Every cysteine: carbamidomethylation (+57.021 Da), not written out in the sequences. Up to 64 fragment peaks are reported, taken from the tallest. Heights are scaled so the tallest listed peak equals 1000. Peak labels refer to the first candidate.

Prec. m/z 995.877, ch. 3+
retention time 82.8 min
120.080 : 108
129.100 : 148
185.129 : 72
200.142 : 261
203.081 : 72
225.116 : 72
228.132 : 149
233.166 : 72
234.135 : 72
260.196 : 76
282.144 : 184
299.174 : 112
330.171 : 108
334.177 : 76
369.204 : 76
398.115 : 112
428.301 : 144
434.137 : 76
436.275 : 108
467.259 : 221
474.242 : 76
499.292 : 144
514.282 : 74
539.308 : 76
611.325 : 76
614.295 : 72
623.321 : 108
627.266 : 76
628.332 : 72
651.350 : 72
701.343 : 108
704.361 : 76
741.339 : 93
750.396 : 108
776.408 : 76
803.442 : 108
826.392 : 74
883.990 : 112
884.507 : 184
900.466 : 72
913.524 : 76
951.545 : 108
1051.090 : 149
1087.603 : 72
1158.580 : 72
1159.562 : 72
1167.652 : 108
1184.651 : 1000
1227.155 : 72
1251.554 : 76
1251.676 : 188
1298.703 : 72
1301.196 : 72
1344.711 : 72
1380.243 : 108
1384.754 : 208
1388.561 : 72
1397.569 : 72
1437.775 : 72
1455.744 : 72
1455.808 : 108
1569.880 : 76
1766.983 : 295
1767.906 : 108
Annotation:
- a2, 200.142
- b2, 228.132
- b3-NH3, 282.144
- b3, 299.174
- int. IGY, 334.177
- b5-H2O, 467.259
- y16++, 883.990
- y9, 1087.603
- y10, 1184.651
- b24-H2O++, 1251.676
- y12, 1384.754
- y13-H2O, 1437.775
- y13, 1455.808
- y16, 1766.983
Match: NIASVCLQIGYPTLASIPHSIINGYKR
Est. probability: 90%
Elemental formula: C134H217N37O38S
Calculated mass: 2984.5906 Da
Matched intensity: 40%
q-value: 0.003

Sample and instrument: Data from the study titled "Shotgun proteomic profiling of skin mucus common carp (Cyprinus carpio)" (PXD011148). The analysed material came from Cyprinus carpio. The sample: material: skin mucus; treatment: Ichthyophthirius multifiliis exposure by cohabitation; time: 1 day post-exposure; group: exposed 1 day. For digestion, trypsin was used. Run on TripleTOF 5600.